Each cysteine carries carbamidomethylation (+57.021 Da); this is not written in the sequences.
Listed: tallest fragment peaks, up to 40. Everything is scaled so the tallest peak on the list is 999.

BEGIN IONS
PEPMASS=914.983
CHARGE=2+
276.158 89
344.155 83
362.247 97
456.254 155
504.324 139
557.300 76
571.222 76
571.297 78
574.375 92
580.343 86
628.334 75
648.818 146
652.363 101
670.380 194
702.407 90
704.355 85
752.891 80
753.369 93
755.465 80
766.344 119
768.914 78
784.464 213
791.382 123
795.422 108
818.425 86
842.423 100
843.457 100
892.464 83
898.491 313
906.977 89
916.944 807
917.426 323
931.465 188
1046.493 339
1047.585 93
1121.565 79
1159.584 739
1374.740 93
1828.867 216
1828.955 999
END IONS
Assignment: VNELK[+86.0368]LDDNEALIEK
Assignment confidence: toss-up
Fragment annotation: {"y2": 276.158, "y6": 702.407, "y8": 931.465, "y9": 1046.493, "y10": 1159.584, "b4": 456.254, "b5": 670.380, "b7": 898.491, "y10-H2O²⁺": 571.297, "b5-H2O": 652.363, "prec": 1828.955}

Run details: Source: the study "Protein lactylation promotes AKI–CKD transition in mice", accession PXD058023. The sample was sourced from Mus musculus. Experimental condition: material: kidney. Proteins were cut into peptides with trypsin. The data come from timsTOF Pro. Fragments with a clear isotope pattern were recalculated as singly charged ions.